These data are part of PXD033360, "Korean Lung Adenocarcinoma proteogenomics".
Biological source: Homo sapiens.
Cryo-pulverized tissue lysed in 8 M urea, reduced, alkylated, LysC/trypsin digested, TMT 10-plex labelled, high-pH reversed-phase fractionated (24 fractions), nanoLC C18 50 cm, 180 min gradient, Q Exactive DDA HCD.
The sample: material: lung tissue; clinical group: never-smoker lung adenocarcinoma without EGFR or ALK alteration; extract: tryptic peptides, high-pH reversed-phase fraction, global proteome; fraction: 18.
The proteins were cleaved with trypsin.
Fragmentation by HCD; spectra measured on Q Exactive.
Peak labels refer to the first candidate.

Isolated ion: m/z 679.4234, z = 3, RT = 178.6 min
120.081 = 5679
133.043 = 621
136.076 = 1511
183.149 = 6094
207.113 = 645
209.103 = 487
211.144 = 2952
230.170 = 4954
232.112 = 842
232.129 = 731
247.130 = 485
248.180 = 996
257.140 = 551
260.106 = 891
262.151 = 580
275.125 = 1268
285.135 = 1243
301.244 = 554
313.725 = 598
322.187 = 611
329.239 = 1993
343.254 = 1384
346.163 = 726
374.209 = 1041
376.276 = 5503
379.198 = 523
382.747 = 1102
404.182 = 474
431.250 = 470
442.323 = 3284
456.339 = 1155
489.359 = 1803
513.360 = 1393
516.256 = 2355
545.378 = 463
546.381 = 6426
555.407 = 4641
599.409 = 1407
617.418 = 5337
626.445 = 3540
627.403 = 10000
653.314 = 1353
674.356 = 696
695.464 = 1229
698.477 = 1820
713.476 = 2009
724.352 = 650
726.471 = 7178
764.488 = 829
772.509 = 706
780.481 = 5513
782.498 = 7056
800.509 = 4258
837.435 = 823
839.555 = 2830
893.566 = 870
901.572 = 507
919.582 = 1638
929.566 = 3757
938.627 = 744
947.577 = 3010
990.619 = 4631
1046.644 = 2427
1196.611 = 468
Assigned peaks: {"376.276": "y1 +K[TMT6plex]", "489.359": "y2 +L", "546.381": "y3 +G", "617.418": "y4 +A", "780.481": "y5 +Y", "893.566": "y6 +I", "990.619": "y7 +P", "329.239": "b1 +[TMT6plex]-V", "442.323": "b2 +L", "555.407": "b3 +L", "626.445": "b4 +A", "713.476": "b5 +S", "800.509": "b6 +S", "947.577": "b7 +F", "1046.644": "b8 +V", "599.409": "y4-H2O", "695.464": "b5-H2O", "782.498": "b6-H2O", "929.566": "b7-H2O", "301.244": "a1", "772.509": "a6", "919.582": "a7", "183.149": "internal PI-CO", "211.144": "internal PI", "374.209": "internal PIY", "120.081": "imm F", "136.076": "imm Y", "230.170": "cleaved tag"}
Putative peptide: [TMT6plex]-VLLASSFVPIYAGLK[TMT6plex]
Match confidence: secure
Also possible: none
Theoretical neutral mass: 2035.2487 Da; Precursor error: -0.2 ppm; Explained intensity: 66%; Bonds covered: 14 of 14; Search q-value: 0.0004; Source protein: Patatin-like phospholipase domain-containing protein 4 (PNPLA4, P41247); Protein positions: 138-152; Species: Homo sapiens; Order not fixed by the main ion series: none